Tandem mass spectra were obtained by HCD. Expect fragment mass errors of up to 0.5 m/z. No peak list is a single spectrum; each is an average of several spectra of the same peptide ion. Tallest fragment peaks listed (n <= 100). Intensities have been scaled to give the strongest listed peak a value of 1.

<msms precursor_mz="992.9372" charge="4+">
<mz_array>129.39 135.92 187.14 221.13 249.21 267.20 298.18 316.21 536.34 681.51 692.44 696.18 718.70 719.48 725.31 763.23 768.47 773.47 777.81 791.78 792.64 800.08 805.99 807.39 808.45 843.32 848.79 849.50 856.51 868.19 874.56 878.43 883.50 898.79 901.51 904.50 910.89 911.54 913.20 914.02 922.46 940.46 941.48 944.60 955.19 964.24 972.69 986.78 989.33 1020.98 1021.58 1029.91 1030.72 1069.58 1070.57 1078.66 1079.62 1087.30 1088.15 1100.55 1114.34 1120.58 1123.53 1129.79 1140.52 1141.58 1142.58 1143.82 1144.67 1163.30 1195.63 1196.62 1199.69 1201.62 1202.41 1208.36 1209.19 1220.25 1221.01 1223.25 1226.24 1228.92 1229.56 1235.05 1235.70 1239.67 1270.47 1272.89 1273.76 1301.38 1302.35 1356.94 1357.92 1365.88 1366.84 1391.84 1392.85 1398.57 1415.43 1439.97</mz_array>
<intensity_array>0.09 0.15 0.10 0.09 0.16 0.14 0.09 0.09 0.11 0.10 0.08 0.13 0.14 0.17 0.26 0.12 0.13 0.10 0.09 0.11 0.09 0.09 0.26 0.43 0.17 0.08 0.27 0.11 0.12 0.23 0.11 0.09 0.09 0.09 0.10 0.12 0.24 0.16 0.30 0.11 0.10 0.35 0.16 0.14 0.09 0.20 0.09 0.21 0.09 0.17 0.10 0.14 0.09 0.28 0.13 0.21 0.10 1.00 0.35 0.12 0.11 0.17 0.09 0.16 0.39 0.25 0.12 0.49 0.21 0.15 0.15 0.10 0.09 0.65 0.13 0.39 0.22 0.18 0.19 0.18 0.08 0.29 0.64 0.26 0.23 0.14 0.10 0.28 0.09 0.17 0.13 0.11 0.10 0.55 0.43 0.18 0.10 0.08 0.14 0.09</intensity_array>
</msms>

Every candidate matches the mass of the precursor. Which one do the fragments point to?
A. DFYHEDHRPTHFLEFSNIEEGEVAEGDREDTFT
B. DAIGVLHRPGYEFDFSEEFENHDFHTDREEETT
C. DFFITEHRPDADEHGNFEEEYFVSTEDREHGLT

Option A.

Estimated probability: 99%
Peak assignments:
249.21: y(2)-H2O
267.20: y(2)
692.44: b(5)
768.47: y(6)
807.39: b(6)
808.45: b(6)+i
883.50: y(7)
913.20: b(14)^2
922.46: y(8)-H2O
940.46: y(8)
941.48: y(8)+i
986.78: b(15)^2
1029.91: b(16)^2 or b(26)^3
1069.58: y(9)
1070.57: y(9)+i
1087.30: b(17)^2
1100.55: b(8)
1123.53: y(10)-NH3
1140.52: y(10)
1141.58: y(10)+i
1143.82: b(18)^2
1201.62: b(30)^3
1208.36: b(19)^2
1239.67: y(11)
1272.89: b(20)^2
1301.38: b(21)^2
1365.88: b(22)^2
1415.43: b(23)^2